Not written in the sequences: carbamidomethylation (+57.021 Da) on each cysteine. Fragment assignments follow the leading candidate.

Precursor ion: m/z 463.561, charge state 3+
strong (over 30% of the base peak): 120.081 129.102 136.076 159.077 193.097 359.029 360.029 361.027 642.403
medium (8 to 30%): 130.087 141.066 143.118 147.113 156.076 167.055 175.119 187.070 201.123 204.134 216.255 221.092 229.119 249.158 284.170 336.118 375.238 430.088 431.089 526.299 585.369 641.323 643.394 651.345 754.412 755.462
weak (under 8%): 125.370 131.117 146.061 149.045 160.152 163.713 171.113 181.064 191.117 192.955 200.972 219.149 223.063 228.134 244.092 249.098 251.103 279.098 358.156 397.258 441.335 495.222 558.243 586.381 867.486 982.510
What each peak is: 147.11 y1 +K, 284.17 y2 +H, 397.26 y3 +L, 526.30 y4 +E, 641.32 y5 +D, 754.41 y6 +I, 867.49 y7 +L, 982.51 y8 +D, 187.07 b2 +DA, 244.09 b3 +G, 129.10 y1-H2O, 130.09 y1-NH3, 159.08 a2, 336.12 int(GYD), 495.22 int(DELH), 136.08 Y immonium
ID: DAGYDLIDELHK
Conf.: 0.99
Other possibilities: none
PTMs: none
Calculated monoisotopic mass: 1387.6620 Da
Share of listed intensity explained: 39%
Backbone bonds with an ion: 10 of 11
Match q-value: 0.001
Protein: Nephrocystin 3-like N-terminal domain-containing protein (KXV57_000471, A0A9P8N8D5)
Species: Aspergillus fumigatus

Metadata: Sampled organism(s): Aspergillus fumigatus CEA10. Sample details: strain: CEA10; extract: SDS buffer extract. The sample was digested using trypsin. Acquisition instrument: Q Exactive HF.